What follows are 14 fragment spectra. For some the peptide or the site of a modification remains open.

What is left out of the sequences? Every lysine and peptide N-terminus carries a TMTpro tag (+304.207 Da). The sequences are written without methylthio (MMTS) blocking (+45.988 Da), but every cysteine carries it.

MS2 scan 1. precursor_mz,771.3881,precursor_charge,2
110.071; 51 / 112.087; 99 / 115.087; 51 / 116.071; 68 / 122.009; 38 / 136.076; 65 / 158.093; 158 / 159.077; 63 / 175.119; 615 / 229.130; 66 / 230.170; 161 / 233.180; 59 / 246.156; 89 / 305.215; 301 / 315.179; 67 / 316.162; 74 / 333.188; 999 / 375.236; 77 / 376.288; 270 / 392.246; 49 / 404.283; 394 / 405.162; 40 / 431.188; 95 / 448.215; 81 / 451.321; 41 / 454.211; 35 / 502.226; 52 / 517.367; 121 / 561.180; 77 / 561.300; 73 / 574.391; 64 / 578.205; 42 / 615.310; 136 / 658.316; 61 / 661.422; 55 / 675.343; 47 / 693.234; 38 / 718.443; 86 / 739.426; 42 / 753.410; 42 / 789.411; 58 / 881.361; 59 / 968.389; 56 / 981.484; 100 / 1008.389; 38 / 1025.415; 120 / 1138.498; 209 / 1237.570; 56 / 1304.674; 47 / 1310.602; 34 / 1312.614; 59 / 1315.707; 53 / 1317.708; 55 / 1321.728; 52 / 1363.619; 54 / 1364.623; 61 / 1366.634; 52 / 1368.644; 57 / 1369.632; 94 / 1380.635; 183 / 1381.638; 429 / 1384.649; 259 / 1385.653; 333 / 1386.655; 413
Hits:
1. VIGSGCNLDSAR | 99%
Annotation:
y3 333.188
y1 175.119
b1 404.283
tag ion 305.215
a1 376.288
y11 1138.498
y1-NH3 158.093
b2 517.367
y10 1025.415
b7 981.484
imm. R-NH3 112.087
y4-NH3 431.188
y2 246.156
b5 718.443
y4 448.215
y3-NH3 316.162
y5 561.300
y3-H2O 315.179
y2-NH3 229.130
b3 574.391
internal SA 159.077
y6-NH3 658.316
y8 881.361
y9 968.389
b4 661.422
y6 675.343
y10-NH3 1008.389

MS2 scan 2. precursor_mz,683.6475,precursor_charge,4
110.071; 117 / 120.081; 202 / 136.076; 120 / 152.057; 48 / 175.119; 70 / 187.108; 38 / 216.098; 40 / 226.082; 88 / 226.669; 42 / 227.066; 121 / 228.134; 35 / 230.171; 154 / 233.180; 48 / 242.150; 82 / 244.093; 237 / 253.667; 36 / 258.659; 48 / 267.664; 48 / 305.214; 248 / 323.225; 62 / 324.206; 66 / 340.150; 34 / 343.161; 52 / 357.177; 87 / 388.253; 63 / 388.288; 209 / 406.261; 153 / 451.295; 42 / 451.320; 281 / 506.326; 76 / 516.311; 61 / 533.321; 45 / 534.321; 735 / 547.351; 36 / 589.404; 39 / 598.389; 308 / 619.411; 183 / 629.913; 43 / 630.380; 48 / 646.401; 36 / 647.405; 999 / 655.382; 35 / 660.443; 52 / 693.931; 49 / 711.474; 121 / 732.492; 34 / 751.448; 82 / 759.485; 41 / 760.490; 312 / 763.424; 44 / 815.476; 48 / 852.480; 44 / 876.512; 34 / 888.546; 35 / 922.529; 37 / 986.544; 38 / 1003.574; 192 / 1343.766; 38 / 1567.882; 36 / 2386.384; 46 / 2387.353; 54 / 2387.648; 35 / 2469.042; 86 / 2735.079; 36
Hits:
1. TQLLQDVQDENKLFK | 99%
Annotation:
b3 647.405
b2 534.321
b4 760.490
y2 598.389
y1 451.320
tag ion 305.214
internal QD 244.093
imm. F 120.081
b6 1003.574
a3 619.411
b1 406.261
y3 711.474
internal LQD 357.177
internal QL 242.150
y7^2 751.448
a2 506.326
b2-H2O 516.311
internal QDV 343.161
y6^2 693.931
y8^2 815.476
b3-NH3 630.380
internal QD-CO 216.098
y11^2 986.544
y10^2 922.529
internal NK 547.351
b5 888.546
internal VQ 228.134
a4 732.492

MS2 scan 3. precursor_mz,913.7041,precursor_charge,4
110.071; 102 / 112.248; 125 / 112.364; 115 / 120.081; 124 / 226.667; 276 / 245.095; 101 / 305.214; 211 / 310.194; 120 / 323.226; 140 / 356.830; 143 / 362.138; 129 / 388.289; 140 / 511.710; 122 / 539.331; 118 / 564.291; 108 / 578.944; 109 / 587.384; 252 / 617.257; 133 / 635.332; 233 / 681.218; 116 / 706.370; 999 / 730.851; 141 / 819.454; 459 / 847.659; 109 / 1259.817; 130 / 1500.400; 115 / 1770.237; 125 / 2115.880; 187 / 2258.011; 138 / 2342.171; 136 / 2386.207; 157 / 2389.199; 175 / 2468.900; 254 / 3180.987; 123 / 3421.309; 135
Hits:
1. SGDAAIVEM(+15.99)VPGKPM(+15.99)CVESFSQYPPLGR | 60%
Annotation:
b5 706.370
b6 819.454
internal PGK 587.384
b4 635.332
tag ion 305.214
imm. F 120.081
y5 539.331
b3 564.291

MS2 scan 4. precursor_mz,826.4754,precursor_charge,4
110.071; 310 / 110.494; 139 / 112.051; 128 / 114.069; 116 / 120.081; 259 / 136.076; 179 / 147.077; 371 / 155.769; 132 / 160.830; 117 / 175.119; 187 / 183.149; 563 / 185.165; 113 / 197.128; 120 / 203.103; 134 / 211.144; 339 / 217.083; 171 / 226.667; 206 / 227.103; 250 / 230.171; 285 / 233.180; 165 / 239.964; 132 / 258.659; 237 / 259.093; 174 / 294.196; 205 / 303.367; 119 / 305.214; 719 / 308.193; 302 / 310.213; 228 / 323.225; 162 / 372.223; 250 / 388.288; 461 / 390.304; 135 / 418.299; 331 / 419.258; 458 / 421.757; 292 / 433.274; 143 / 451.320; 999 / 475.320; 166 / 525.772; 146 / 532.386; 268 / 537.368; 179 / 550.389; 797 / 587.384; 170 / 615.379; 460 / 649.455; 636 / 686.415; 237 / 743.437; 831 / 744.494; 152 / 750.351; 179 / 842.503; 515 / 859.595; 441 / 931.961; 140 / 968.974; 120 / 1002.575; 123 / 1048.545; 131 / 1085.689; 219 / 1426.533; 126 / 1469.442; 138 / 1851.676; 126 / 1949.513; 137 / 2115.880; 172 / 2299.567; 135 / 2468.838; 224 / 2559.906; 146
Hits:
1. GGPVQVLEDEELKSQPEPLVVK | 90%
Annotation:
y1 451.320
b5 743.437
y2 550.389
tag ion 305.214
y3 649.455
b6 842.503
b4 615.379
b2 419.258
y5 859.595
internal PLV 310.213
y7 1085.689
a4 587.384

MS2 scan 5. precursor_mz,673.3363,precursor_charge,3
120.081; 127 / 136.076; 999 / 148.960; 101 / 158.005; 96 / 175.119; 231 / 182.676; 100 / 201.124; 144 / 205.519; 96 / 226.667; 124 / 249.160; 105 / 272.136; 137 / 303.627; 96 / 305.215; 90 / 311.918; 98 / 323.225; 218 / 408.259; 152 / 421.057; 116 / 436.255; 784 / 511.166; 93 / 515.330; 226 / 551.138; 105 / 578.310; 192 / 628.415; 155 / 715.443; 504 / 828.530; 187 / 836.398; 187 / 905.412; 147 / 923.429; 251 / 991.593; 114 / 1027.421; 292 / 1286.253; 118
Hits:
1. MPCTEDYLSLILNR | 99%
Annotation:
imm. Y 136.076
b1 436.255
y6 715.443
b6 1027.421
y1 175.119
y4 515.330
y7 828.530
y5 628.415
a1 408.259
internal LS 201.124
y2-NH3 272.136
y8 991.593
tag ion 305.215

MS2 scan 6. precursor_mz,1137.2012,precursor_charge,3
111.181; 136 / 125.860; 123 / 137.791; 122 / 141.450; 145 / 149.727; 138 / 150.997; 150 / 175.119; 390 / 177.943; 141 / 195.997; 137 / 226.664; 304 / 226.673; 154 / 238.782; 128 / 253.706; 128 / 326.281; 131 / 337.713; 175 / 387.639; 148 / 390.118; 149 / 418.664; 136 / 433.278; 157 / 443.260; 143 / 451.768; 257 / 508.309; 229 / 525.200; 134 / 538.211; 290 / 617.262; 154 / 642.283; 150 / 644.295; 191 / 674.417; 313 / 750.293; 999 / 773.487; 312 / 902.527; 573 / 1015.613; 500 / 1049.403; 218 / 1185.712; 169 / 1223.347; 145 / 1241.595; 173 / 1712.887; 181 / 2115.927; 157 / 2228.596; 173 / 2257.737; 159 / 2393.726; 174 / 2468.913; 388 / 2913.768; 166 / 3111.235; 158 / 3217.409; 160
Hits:
1. QQLVELVAEQADLEQTFNPSDPDCVDR | 90%
Annotation:
y6 750.293
b5 902.527
b6 1015.613
y1 175.119
b3 674.417
b4 773.487
y4 538.211
y9 1049.403
b8 1185.712
b1 433.278
y9^2 525.200

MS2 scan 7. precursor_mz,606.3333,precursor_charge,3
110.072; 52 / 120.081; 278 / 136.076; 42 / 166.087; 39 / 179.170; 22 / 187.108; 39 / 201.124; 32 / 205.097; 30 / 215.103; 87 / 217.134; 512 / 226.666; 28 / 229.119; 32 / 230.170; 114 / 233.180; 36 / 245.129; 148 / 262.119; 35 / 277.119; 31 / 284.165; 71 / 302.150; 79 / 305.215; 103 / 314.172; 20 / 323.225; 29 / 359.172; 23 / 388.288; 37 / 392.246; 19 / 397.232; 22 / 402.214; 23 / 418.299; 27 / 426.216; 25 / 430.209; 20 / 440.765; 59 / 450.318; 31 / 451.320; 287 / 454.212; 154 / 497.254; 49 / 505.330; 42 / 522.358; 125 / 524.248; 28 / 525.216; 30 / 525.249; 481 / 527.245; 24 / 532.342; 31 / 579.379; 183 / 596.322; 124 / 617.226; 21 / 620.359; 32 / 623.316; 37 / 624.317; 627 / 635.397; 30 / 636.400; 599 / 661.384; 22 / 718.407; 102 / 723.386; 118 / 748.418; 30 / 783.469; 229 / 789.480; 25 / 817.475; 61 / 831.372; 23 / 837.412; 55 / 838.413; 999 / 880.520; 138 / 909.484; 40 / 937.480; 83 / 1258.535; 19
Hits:
1. CAVVDVPFGGAK | 99%
Annotation:
b5 838.413
b3 624.317
y4 636.400
internal PF-CO 217.134
b2 525.249
y1 451.320
imm. F 120.081
y5 783.469
y3 579.379
b1 454.212
internal PF 245.129
y6 880.520
y2 522.358
a3 596.322
b4 723.386
tag ion 305.215
internal VD 215.103
b6 937.480
internal PFG 302.150
y6^2 440.765
a2 497.254
y2-NH3 505.330
a6 909.484
internal VD-CO 187.108
internal FGG 262.119
internal FG 205.097
a1 426.216
internal PFGG 359.172
internal PFGGA 430.209
internal VVD 314.172

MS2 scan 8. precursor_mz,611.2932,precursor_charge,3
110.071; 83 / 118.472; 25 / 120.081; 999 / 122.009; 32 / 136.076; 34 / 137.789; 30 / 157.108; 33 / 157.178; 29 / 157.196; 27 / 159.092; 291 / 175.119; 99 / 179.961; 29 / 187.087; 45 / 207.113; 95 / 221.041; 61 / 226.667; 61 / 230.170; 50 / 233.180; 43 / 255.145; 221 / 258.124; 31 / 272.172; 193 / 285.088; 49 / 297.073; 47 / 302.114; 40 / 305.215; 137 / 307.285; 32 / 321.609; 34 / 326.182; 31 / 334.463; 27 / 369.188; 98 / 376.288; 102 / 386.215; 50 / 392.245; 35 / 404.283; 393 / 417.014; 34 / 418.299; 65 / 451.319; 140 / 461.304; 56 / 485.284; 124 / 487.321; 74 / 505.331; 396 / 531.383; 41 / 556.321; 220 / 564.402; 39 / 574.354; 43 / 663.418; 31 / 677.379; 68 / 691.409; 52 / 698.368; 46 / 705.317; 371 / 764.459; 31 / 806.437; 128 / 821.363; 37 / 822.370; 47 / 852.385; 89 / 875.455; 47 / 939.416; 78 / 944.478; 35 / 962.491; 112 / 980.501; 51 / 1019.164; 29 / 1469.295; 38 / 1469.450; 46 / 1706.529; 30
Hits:
1. VTWDSSFCAVNPR | 99%
Annotation:
imm. F 120.081
b2 505.331
b1 404.283
y6 705.317
imm. W 159.092
y2-NH3 255.145
y5 556.321
y2 272.172
tag ion 305.215
b4 806.437
y4 485.284
b6-H2O 962.491
a1 376.288
y1 175.119
y3-NH3 369.188
y7 852.385
y8 939.416
b2-H2O 487.321
internal CA 221.041
b3 691.409
b6 980.501
y3 386.215
internal FC 297.073
b5-H2O 875.455
internal WD 302.114
y1-H2O 157.108
a3 663.418

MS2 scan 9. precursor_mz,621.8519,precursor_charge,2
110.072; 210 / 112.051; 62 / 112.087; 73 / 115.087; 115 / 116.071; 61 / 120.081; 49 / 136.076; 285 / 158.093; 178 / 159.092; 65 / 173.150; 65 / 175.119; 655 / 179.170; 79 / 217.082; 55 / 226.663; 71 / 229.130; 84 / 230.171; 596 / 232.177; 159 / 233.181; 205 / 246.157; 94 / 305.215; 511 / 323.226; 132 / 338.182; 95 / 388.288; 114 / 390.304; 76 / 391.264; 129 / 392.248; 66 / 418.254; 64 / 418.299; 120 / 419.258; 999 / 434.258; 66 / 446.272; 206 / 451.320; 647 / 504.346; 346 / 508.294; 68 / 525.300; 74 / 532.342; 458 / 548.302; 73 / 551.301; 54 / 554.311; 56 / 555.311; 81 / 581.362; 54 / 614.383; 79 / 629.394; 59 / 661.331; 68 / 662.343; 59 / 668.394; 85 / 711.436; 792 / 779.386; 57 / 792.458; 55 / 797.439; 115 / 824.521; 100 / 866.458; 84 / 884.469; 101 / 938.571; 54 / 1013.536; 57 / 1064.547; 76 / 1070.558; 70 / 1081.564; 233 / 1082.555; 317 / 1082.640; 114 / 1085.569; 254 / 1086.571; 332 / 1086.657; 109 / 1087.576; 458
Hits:
1. LYSESLAR | 99%
Annotation:
y1 175.119
tag ion 305.215
imm. Y 136.076
y4 446.272
y1-NH3 158.093
b1 418.299
b4 797.439
b5 884.469
y2 246.157
b3 668.394
y2-NH3 229.130
b5-H2O 866.458
a1 390.304
imm. R-NH3 112.087
y6 662.343
b2 581.362

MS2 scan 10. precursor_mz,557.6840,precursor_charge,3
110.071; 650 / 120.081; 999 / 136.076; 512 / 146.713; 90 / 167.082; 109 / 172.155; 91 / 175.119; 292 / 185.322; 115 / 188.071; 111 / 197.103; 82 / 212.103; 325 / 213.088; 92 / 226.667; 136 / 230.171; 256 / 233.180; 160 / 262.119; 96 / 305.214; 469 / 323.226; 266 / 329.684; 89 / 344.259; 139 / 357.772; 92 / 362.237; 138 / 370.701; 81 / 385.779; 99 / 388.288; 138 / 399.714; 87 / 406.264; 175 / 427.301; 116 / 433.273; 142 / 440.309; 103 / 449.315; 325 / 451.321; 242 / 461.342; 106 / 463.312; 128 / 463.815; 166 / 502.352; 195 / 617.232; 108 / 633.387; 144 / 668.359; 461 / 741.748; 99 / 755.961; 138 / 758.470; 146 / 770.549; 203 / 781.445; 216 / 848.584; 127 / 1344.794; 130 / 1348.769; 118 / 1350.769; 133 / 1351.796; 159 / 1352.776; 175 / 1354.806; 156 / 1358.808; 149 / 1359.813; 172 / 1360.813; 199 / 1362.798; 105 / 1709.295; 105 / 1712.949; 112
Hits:
1. TFDLLIGKR | 90%
Annotation:
imm. F 120.081
tag ion 305.214
b3 668.359
y1 175.119
b4 781.445
y6^2 502.352
b1 406.264

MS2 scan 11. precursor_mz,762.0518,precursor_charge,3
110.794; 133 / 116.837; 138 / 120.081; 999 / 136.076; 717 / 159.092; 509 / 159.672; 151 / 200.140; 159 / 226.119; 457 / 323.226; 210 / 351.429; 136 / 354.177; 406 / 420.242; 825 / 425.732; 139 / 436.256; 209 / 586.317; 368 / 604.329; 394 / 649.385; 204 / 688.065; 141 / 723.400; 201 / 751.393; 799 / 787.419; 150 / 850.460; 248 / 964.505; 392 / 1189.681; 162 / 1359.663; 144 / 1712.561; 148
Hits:
1. DPSFVNIPQQTQSWYLG | 90%
Annotation:
imm. F 120.081
b1 420.242
b4 751.393
imm. Y 136.076
imm. W 159.092
internal PQ 226.119
internal PQQ 354.177
b3 604.329
b6 964.505
b3-H2O 586.317
b5 850.460
a4 723.400

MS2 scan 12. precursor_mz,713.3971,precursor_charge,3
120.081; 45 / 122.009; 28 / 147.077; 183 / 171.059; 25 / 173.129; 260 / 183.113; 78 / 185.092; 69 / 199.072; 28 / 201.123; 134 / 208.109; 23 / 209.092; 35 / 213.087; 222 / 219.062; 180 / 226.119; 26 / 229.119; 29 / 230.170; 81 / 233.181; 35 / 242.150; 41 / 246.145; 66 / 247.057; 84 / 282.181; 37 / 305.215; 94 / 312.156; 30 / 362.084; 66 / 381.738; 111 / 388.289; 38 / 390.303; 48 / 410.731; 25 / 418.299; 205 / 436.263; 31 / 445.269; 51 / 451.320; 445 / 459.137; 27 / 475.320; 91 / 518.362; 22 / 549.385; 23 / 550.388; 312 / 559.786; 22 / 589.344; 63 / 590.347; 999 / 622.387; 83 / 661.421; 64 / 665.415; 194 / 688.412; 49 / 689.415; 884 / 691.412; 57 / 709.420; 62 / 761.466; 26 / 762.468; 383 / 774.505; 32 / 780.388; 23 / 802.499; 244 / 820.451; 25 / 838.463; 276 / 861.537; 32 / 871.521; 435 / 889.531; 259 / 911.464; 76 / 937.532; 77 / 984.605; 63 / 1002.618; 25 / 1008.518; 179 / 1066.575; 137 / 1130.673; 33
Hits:
1. LGDVISIQPCPDVK | 99%
Annotation:
b3 590.347
b4 689.415
y1 451.320
b6-H2O 871.521
y4 762.468
y2 550.388
internal IS-CO 173.129
b6 889.531
b5 802.499
internal PD 213.087
b1 418.299
y3 665.415
internal PC-CO 219.062
y6 1008.518
internal IS 201.123
y4^2 381.738
tag ion 305.215
b2 475.320
internal PC 247.057
internal IS-H2O 183.113
y5 911.464
internal PD-CO 185.092
internal CPD 362.084
a4 661.421
b7-H2O 984.605
a1 390.303
internal IQ 242.150
b8 1130.673
a5 774.505
a6 861.537
internal PDV 312.156
internal PCPD 459.137
internal QP 226.119
b7 1002.618
y7-H2O^2 559.786

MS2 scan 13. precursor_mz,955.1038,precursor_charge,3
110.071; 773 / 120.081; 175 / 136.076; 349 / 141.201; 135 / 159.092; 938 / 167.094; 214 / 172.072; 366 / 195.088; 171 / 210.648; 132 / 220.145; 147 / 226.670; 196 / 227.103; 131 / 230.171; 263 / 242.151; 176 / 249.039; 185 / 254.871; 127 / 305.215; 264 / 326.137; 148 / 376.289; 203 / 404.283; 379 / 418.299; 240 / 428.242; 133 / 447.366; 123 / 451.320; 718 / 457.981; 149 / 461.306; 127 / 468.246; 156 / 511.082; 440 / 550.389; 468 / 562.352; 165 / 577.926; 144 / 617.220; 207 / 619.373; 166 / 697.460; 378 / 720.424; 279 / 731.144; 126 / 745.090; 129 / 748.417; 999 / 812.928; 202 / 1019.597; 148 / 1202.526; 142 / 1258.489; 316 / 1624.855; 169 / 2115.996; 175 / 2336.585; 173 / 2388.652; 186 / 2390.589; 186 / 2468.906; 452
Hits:
1. VGTGEPCCDWVGDEGAGHFVK | 99%
Annotation:
b5 748.417
imm. W 159.092
imm. H 110.071
y1 451.320
y2 550.389
internal PCCD 511.082
b1 404.283
y3 697.460
b9 1258.489
a5 720.424
tag ion 305.215
internal GH-CO 167.094
a1 376.289
imm. F 120.081
internal GH 195.088
b4 619.373
b3 562.352
y7 1019.597
internal EP 227.103
b2 461.306

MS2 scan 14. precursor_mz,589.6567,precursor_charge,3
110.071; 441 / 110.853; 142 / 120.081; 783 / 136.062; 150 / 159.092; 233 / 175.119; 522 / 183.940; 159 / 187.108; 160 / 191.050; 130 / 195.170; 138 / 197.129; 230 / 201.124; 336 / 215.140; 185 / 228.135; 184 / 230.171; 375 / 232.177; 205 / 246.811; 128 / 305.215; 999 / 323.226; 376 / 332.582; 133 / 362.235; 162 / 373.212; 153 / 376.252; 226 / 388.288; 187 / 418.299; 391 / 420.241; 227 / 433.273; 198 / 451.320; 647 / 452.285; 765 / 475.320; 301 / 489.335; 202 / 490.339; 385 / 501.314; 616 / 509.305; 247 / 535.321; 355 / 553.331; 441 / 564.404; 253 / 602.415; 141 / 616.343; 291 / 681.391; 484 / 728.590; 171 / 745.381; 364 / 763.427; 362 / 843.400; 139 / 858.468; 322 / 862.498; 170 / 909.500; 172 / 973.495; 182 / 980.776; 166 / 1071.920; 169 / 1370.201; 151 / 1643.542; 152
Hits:
1. FTQLDLEDVQVR | 99%
Annotation:
tag ion 305.215
imm. F 120.081
b1 452.285
y4 501.314
y1 175.119
b3 681.391
b2 553.331
y6 745.381
b2-H2O 535.321
y7 858.468
y5 616.343
y8 973.495
b5 909.500

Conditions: Source organism: Homo sapiens. Recorded for this sample: strain: LNCaP; material: nuclear lysate. Protease for the digest: trypsin. Data were collected with HCD fragmentation on Orbitrap Exploris 480.